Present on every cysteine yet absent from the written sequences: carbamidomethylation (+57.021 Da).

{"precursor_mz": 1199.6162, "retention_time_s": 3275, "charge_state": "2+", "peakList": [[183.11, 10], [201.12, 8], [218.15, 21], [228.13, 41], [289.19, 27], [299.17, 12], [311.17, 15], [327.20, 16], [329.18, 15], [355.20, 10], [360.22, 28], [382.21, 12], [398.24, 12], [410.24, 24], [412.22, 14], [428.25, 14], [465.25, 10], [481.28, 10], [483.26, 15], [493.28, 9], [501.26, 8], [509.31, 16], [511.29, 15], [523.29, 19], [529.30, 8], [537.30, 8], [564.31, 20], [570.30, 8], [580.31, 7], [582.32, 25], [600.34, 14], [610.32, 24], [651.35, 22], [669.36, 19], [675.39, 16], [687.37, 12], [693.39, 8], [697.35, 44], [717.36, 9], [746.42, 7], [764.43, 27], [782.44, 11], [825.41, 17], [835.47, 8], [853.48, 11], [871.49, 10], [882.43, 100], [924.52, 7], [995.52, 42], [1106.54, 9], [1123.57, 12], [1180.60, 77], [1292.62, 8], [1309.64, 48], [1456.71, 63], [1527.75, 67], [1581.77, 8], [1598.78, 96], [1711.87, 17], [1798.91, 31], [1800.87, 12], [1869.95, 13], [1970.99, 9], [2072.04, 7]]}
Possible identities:
* GAVVTTASIAAFEGQIGQSSYAAAK (secure, 99%)
Modified residues: none; Chemical formula: C105H168N28O36; Monoisotopic mass: 2397.2176 Da; Matched intensity: 77%; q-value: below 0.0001; Taxon: Frankia alni; Order taken from the database: G1-V3, A24-K25
Fragment matches:
y2-NH3: 201.12
y2: 218.15
b3: 228.13
y3: 289.19
int GQI: 299.17
b4: 327.20
y4: 360.22
b5-H2O: 410.24
b5: 428.25
b6-H2O: 511.29
y5: 523.29
b6: 529.30
b7-H2O: 582.32
b7: 600.34
y6: 610.32
b8-H2O: 669.36
b8: 687.37
y7: 697.35
b9-H2O: 782.44
y8: 825.41
b10-H2O: 853.48
b10: 871.49
y9: 882.43
b11-H2O: 924.52
y10: 995.52
y11: 1123.57
y12: 1180.60
y13-NH3: 1292.62
y13: 1309.64
y14: 1456.71
y15: 1527.75
y16-NH3: 1581.77
y16: 1598.78
y17: 1711.87
y18: 1798.91
y19: 1869.95
y20: 1970.99
y21: 2072.04

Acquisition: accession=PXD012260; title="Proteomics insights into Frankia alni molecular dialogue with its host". Organism: Frankia alni ACN14a. Sample conditions: strain: ACN14a. Digest: trypsin. The mass spectrometer used for acquisition was Q Exactive.